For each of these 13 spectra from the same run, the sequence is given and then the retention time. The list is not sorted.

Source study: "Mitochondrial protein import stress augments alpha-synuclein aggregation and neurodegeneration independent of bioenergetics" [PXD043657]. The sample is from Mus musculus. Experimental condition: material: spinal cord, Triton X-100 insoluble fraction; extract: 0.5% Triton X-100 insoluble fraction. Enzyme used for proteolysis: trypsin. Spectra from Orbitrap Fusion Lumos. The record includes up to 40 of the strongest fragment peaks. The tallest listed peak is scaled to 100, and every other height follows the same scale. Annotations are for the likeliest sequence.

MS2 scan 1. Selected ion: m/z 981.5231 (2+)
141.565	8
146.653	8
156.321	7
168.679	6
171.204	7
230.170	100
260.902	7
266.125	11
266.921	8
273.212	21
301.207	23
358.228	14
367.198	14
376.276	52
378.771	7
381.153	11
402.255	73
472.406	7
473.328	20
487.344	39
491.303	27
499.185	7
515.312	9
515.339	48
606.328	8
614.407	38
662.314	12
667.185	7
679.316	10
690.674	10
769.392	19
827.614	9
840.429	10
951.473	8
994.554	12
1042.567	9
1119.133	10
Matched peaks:
ion	m/z
y1 +K(tmt)	376.276
y2 +D	491.303
y3 +D	606.328
y4 +Y	769.392
y5 +A	840.429
b1 +(tmt)-A	301.207
b2 +T	402.255
b3 +I	515.339
b4 +V	614.407
b7 +HQD	994.554
a1	273.212
a3	487.344
internal-HQ	266.125
internal-HQD	381.153
whole tag	230.170
Possible peptides:
1. (tmt)-ATIVHQDQAYDDK(tmt) - almost certain
RT: 56.8 min

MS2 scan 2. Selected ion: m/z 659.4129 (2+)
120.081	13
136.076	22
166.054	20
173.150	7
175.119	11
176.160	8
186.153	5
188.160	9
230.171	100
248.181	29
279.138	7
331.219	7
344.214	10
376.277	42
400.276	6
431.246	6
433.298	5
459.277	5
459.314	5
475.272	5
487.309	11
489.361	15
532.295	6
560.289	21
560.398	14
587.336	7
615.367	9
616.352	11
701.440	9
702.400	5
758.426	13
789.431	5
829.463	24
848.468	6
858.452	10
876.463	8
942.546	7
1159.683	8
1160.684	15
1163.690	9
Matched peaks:
ion	m/z
y1 +K(tmt)	376.277
y2 +I	489.361
y3 +A	560.398
b1 +(tmt)-N	344.214
b2 +S	431.246
b3 +E	560.289
b5 +VV	758.426
b6 +A	829.463
b7 +I	942.546
a3	532.295
whole tag	230.171
Possible peptides:
1. (tmt)-NSEVVAIK(tmt) - almost certain
RT: 70.7 min

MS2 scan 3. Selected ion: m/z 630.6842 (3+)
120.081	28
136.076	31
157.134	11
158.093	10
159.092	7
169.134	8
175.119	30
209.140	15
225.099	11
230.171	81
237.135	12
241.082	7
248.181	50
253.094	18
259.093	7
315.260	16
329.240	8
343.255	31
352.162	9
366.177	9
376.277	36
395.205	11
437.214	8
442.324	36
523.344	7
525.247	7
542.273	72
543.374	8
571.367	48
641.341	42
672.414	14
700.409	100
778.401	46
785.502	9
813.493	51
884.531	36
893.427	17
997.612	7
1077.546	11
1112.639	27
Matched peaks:
ion	m/z
y1 +R	175.119
y3 +GY	395.205
y4 +F	542.273
y5 +V	641.341
y6 +H	778.401
y7 +D	893.427
y9 +AL	1077.546
b1 +(tmt)-L	343.255
b2 +V	442.324
b3 +E	571.367
b4 +E	700.409
b5 +L	813.493
b6 +A	884.531
b7 +L	997.612
b8 +D	1112.639
y1-NH3	158.093
y4-NH3	525.247
a1	315.260
a3	543.374
a4	672.414
a5	785.502
internal-HV-CO	209.140
internal-DH-CO	225.099
internal-HV	237.135
internal-EE-H2O	241.082
internal-DH	253.094
internal-EE	259.093
internal-DHV	352.162
internal-LDH	366.177
internal-ALDH	437.214
imm F	120.081
imm Y	136.076
whole tag	230.171
Possible peptides:
1. (tmt)-LVEELALDHVFGYR - almost certain
RT: 118.0 min

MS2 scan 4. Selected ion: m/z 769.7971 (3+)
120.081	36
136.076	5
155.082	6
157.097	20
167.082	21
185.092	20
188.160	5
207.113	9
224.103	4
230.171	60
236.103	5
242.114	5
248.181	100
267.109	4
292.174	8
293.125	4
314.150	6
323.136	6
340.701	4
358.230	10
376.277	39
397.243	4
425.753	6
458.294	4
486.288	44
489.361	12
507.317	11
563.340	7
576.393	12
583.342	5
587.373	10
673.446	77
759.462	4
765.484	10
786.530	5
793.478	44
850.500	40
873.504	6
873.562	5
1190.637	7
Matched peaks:
ion	m/z
y1 +K(tmt)	376.277
y2 +L	489.361
y3 +S	576.393
y4 +P	673.446
y5 +L	786.530
y6 +S	873.562
b1 +(tmt)-Q	358.230
b2 +Q	486.288
b3 +P	583.342
b5 +PL	793.478
b6 +G	850.500
b10-H2O	1190.637
a2	458.294
a5	765.484
internal-GP	155.082
internal-PS-CO	157.097
internal-PS-H2O	167.082
internal-PS	185.092
internal-GPS-H2O	224.103
internal-GPS	242.114
whole tag	230.171
Possible peptides:
1. (tmt)-QQPPLGPSSSLLSLPSLK(tmt) - almost certain
RT: 112.5 min

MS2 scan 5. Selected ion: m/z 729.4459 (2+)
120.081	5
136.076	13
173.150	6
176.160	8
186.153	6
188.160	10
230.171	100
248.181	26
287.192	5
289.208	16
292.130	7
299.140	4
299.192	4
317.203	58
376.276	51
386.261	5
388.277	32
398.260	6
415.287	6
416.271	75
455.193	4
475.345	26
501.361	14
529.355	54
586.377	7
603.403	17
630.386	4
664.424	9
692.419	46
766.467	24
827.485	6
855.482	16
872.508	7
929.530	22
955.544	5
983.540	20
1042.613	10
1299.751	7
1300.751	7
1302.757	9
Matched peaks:
ion	m/z
y1 +K(tmt)	376.276
y2 +V	475.345
y3 +Q	603.403
y4 +Y	766.467
y5 +Y	929.530
y6 +I	1042.613
b1 +(tmt)-S	317.203
b2 +V	416.271
b3 +I	529.355
b4 +Y	692.419
b5 +Y	855.482
b6 +Q	983.540
y3-NH3	586.377
b2-H2O	398.260
a1	289.208
a2	388.277
a3	501.361
a4	664.424
a5	827.485
a6	955.544
internal-YQ	292.130
internal-YYQ	455.193
imm Y	136.076
whole tag	230.171
Possible peptides:
1. (tmt)-SVIYYQVK(tmt) - almost certain
RT: 77.6 min

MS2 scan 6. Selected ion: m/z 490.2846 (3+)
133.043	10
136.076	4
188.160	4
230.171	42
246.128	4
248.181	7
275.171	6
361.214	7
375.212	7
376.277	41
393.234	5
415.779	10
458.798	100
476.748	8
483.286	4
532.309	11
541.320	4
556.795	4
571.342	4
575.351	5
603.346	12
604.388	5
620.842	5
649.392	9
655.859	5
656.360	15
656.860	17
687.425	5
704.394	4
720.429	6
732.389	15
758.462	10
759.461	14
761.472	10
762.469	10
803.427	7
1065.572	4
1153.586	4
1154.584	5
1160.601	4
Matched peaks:
ion	m/z
y1 +K(tmt)	376.277
y3 +C(cam)I	649.392
y4 +A	720.429
b1 +(tmt)-Y	393.234
b2++ +R	275.171
b4++ +AE	375.212
b2-NH3	532.309
b3-NH3	603.346
b4-NH3	732.389
b5-NH3	803.427
imm C(cam)	133.043
imm Y	136.076
whole tag	230.171
Possible peptides:
1. (tmt)-YRAEAC(cam)IK(tmt) - almost certain
RT: 48.2 min

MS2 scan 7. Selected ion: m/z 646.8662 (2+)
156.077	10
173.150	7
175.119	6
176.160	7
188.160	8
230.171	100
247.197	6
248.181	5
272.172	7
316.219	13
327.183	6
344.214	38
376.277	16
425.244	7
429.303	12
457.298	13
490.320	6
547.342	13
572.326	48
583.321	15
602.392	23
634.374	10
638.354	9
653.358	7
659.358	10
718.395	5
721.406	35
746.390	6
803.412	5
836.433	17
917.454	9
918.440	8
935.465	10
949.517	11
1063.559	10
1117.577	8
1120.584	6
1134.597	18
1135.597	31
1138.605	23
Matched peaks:
ion	m/z
y1 +K(tmt)	376.277
y2 +N	490.320
y3 +G	547.342
y4 +S	634.374
y5 +S	721.406
y6 +D	836.433
y7 +L	949.517
b1 +(tmt)-N	344.214
b2 +L	457.298
b3 +D	572.326
b4 +S	659.358
b5 +S	746.390
b6 +G	803.412
b7 +N	917.454
a1	316.219
a2	429.303
a5	718.395
prec-NH3++	638.354
whole tag	230.171
Possible peptides:
1. (tmt)-NLDSSGNK(tmt) - almost certain
RT: 33.7 min

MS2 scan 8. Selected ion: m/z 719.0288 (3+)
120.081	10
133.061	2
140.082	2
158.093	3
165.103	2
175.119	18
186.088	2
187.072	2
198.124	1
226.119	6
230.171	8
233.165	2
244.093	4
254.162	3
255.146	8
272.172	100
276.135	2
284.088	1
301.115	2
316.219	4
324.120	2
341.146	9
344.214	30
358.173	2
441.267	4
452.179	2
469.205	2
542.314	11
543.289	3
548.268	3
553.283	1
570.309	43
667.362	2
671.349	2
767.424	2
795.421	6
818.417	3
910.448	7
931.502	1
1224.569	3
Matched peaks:
ion	m/z
y1 +R	175.119
y2 +P	272.172
y5 +GVD	543.289
y6 +Q	671.349
y7 +F	818.417
y8 +L	931.502
b1 +(tmt)-N	344.214
b2 +P	441.267
b3 +E	570.309
b4 +P	667.362
b5 +Q	795.421
b6 +D	910.448
b9 +QGE	1224.569
y1-NH3	158.093
y2-H2O	254.162
y2-NH3	255.146
b3-NH3	553.283
a1	316.219
a3	542.314
a5	767.424
internal-QG	186.088
internal-GE	187.072
internal-PQ-CO	198.124
internal-PQ	226.119
internal-QD	244.093
internal-FQ	276.135
internal-DQG	301.115
internal-PQD	341.146
internal-PQDQ	469.205
imm F	120.081
whole tag	230.171
Possible peptides:
1. (tmt)-NPEPQDQGELFQGVDPR - almost certain
RT: 87.0 min

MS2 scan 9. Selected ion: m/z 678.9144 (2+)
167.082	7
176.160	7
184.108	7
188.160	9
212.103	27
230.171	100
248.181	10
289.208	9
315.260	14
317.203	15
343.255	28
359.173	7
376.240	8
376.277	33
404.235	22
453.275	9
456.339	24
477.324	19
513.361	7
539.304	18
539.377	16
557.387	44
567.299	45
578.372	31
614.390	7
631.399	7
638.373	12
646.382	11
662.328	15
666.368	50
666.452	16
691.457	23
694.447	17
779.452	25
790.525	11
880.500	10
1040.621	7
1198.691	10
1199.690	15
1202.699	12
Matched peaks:
ion	m/z
y1 +K(tmt)	376.277
y2 +T	477.324
y3 +T	578.372
y4 +I	691.457
y5 +V	790.525
y7 +SY	1040.621
b1 +(tmt)-S	317.203
b2 +S	404.235
b3 +Y	567.299
b4 +V	666.368
b5 +I	779.452
b6 +T	880.500
a1	289.208
a2	376.240
a3	539.304
a4	638.373
whole tag	230.171
Possible peptides:
1. (tmt)-SSYVITTK(tmt) - almost certain
RT: 71.3 min

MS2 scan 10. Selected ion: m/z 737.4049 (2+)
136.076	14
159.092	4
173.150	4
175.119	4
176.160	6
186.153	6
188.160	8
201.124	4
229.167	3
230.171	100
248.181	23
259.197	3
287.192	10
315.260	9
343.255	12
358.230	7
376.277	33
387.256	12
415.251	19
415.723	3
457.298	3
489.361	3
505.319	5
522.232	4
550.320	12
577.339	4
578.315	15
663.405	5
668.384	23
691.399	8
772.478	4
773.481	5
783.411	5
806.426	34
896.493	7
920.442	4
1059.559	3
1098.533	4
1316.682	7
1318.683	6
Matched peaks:
ion	m/z
y1 +K(tmt)	376.277
y2 +E	505.319
y3 +Y	668.384
y4 +D	783.411
y5 +L	896.493
y6 +Y	1059.559
b1 +(tmt)-G	287.192
b2 +Q	415.251
b3 +Y	578.315
b4 +L	691.399
b5 +D	806.426
b7 +YE	1098.533
a1	259.197
a2	387.256
a3	550.320
a4	663.405
imm Y	136.076
whole tag	230.171
Possible peptides:
1. (tmt)-GQYLDYEK(tmt) - almost certain
RT: 75.1 min

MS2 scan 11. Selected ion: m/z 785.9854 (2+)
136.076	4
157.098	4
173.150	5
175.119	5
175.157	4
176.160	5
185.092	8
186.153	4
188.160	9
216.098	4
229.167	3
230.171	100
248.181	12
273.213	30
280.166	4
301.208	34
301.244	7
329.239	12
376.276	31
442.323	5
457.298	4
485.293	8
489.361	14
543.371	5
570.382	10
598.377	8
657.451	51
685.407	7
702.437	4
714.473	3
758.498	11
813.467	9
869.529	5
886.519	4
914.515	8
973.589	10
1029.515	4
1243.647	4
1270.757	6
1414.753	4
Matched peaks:
ion	m/z
y1 +K(tmt)	376.276
y2 +L	489.361
y4 +PA	657.451
y5 +T	758.498
y7 +SQ	973.589
y10 +PSI	1270.757
b1 +(tmt)-A	301.208
b3 +PS	485.293
b4 +I	598.377
b5 +S	685.407
b6 +Q	813.467
b7 +T	914.515
y3-NH3	543.371
y6-NH3	869.529
a1	273.213
a3	457.298
a4	570.382
a7	886.519
internal-PS-CO	157.098
internal-PS	185.092
internal-SQ	216.098
whole tag	230.171
Possible peptides:
1. (tmt)-APSISQTPALK(tmt) - almost certain
RT: 70.7 min

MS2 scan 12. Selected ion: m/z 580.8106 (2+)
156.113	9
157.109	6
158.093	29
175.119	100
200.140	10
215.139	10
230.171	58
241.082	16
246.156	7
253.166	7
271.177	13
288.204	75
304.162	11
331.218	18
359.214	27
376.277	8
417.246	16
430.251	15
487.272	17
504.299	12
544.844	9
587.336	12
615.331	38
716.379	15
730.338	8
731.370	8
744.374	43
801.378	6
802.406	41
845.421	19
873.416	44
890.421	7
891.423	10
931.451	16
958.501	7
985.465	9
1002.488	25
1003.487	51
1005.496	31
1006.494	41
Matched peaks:
ion	m/z
y1 +R	175.119
y2 +L	288.204
y3 +E	417.246
y6 +GQE	731.370
y7 +A	802.406
b1 +(tmt)-E	359.214
b2 +A	430.251
b3 +G	487.272
b4 +Q	615.331
b5 +E	744.374
b6 +E	873.416
y1-H2O	157.109
y1-NH3	158.093
y2-NH3	271.177
a1	331.218
a4	587.336
a5	716.379
a6	845.421
whole tag	230.171
Possible peptides:
1. (tmt)-EAGQEELR - almost certain
RT: 25.5 min

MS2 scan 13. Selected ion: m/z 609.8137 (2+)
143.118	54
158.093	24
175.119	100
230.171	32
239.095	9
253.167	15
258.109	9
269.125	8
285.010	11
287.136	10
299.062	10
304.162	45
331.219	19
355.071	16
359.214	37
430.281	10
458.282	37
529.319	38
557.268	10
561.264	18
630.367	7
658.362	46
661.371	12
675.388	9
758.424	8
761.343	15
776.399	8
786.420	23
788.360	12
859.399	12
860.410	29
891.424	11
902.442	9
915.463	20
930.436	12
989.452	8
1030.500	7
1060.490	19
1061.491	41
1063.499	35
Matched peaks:
ion	m/z
y1 +R	175.119
y2 +E	304.162
y4 +QE	561.264
y6 +AE	761.343
y7 +V	860.410
b1 +(tmt)-E	359.214
b2 +V	458.282
b3 +A	529.319
b4 +E	658.362
b5 +Q	786.420
b6 +E	915.463
y1-NH3	158.093
y2-NH3	287.136
a1	331.219
a4	630.367
a5	758.424
internal-EQ	258.109
whole tag	230.171
Possible peptides:
1. (tmt)-EVAEQEER - almost certain
RT: 18.3 min